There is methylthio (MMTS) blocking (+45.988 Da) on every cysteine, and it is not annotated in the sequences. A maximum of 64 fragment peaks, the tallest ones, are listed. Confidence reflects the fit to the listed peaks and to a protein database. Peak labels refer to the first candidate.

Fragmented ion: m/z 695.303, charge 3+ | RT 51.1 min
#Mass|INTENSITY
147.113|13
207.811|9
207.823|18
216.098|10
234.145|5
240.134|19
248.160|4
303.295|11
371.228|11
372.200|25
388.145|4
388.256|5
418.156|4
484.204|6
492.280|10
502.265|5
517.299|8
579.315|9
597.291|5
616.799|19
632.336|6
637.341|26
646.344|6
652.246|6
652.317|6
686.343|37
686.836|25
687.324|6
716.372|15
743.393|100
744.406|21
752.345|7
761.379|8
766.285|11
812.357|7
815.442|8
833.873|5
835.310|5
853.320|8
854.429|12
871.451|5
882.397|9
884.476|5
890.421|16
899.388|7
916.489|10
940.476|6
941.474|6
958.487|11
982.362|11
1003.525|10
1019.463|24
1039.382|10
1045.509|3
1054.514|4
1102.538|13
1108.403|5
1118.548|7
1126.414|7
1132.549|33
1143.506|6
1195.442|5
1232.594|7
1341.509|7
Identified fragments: 147.113 is y1, 216.098 is internal TN, 371.228 is y3-NH3, 372.200 is y6^2, 388.145 is internal NSEG, 388.256 is y3, 418.156 is b8-H2O^2, 484.204 is internal QPEE, 517.299 is y4, 597.291 is internal PEEQL, 646.344 is y5, 652.246 is b6, 743.393 is y6, 766.285 is b7, 835.310 is b8-H2O, 853.320 is b8, 854.429 is y7-NH3, 871.451 is y7, 940.476 is y8-H2O, 941.474 is y8-H2O+i, 958.487 is y8, 982.362 is b9, 1039.382 is b10, 1045.509 is y9, 1102.538 is y10, 1108.403 is b11-H2O, 1126.414 is b11, 1195.442 is b12-H2O, 1341.509 is b13
Shortlist:
1. KADSCTNSEGSSQPEEQLK | secure, 99%
Mods: only the fixed ones; Share of listed intensity explained: 44%; Backbone bonds with an ion: 12 of 18; Source protein: Transcription factor 20 (Tcf20, Q9EPQ8); Taxon: Mus musculus

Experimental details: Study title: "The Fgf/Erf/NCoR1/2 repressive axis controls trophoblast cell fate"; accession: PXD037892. organism=Mus musculus. Conditions of this sample: strain: TSGFP trophoblast stem cell line; material: trophoblast stem cells; genotype: Tbl1x-3xFlag overexpression; treatment: PD0325901; dose: 3 µM; extract: anti-FLAG co-immunoprecipitation of nuclear extract, on-bead digest; method: Q Exactive HF. Peptides were produced with trypsin as the protease. MS2 fragmentation method: HCD.